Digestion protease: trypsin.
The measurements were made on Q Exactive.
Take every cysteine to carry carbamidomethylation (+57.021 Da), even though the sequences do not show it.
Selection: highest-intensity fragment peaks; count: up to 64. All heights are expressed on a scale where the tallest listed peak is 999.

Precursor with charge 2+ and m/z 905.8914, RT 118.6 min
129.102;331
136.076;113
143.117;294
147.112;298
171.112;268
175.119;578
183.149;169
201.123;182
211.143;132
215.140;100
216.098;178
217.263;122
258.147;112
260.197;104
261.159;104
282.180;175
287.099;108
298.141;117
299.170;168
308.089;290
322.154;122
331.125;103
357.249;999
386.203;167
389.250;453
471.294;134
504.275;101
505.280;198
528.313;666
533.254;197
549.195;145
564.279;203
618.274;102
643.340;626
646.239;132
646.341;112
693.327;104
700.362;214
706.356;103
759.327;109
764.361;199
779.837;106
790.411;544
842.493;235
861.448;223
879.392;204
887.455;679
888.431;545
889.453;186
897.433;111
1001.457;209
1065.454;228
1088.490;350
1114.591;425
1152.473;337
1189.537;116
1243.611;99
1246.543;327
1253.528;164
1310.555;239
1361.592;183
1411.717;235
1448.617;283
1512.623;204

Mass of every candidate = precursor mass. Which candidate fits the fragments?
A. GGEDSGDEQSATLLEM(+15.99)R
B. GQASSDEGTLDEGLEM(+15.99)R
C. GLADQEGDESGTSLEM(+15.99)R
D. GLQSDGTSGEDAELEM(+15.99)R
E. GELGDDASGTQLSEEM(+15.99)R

Answer D: GLQSDGTSGEDAELEM(+15.99)R.

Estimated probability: 0.99
Peak annotations: [(175.119, "y1"), (1088.490, "y10-CH4SO"), (1152.473, "y10"), (143.117, "a2"), (1448.617, "y14-CH4SO"), (171.112, "b2"), (1310.555, "y12"), (1065.454, "y9"), (700.362, "y6-CH4SO"), (1001.457, "y9-CH4SO"), (1512.623, "y14"), (879.392, "y7"), (564.279, "y4"), (764.361, "y6"), (299.170, "b3"), (386.203, "b4"), (1253.528, "y11"), (322.154, "y2"), (1189.537, "y11-CH4SO"), (693.327, "y5"), (331.125, "int QSD"), (618.274, "y11-H2O++")]